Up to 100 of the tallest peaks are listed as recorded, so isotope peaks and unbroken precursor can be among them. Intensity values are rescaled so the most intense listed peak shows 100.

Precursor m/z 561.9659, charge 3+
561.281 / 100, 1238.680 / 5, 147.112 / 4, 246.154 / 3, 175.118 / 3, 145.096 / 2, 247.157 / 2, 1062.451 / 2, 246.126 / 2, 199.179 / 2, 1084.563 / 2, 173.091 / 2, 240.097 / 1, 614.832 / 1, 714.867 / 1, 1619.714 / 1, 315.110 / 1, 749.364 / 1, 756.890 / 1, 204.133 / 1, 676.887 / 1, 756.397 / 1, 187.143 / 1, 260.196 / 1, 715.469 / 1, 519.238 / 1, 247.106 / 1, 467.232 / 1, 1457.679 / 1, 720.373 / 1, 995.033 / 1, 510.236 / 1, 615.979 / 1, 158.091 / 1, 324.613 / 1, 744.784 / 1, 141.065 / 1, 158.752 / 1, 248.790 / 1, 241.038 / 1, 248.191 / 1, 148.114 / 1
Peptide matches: {"ATC[Carbamidomethyl]IGSNHQAAVTLLK": 0.90}
Molecular formula: C71H122N22O23S | Precursor mass error: -0.9 ppm | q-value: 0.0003 | Species: Caenorhabditis elegans | Neutral mass: 1682.876 Da | Order not fixed by the main ion series: A1-T2, C3-I4, G5-Q9, A10-T13
Fragment ions:
145.10 a2
147.11 y1
148.11 y1 13C
173.09 b2
187.14 y3 2+
260.20 y2
315.11 b3-H2O
715.47 y7
756.40 y14 2+
1238.68 y12

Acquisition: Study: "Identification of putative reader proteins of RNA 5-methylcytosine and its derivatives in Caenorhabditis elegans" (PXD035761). The sample was sourced from Caenorhabditis elegans. Experimental condition: material: whole worm lysate, RNA bait pulldown; time: gravid adult; medium: NGM plates with E. coli HB101. Protease: trypsin. These spectra were measured on Q Exactive. Where isotope peaks gave a fragment's charge, it was converted to its singly charged m/z.